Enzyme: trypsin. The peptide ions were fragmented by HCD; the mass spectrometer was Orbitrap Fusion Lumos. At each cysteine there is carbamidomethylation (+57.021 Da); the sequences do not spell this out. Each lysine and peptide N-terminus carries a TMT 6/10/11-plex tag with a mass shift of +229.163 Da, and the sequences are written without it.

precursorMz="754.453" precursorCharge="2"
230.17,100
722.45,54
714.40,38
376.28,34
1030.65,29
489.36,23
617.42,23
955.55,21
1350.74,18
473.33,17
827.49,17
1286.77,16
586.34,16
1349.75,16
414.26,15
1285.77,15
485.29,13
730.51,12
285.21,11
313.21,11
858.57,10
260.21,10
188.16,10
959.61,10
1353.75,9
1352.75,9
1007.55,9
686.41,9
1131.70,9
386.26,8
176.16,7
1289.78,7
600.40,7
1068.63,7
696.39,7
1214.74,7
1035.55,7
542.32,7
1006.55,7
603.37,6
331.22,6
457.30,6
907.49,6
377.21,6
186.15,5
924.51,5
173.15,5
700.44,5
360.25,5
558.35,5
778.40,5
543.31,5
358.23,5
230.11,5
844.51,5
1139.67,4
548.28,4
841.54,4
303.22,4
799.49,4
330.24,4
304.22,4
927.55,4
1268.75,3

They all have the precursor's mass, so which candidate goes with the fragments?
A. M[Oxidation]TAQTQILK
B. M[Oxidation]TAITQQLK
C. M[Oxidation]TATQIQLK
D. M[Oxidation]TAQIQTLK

C, M[Oxidation]TATQIQLK.

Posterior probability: 99%
Fragment annotation:
  376.28 y1 +K
  489.36 y2 +L
  617.42 y3 +Q
  730.51 y4 +I
  858.57 y5 +Q
  959.61 y6 +T
  1030.65 y7 +A
  1131.70 y8 +T
  377.21 b1 +M[Oxidation]
  778.40 b5
  600.40 y3-NH3
  841.54 y5-NH3
  414.26 b2-CH4SO
  485.29 b3-CH4SO
  586.34 b4-CH4SO
  714.40 b5-CH4SO
  827.49 b6-CH4SO
  955.55 b7-CH4SO
  1068.63 b8-CH4SO
  722.45 precursor-CH4SO++
  230.17 tag ion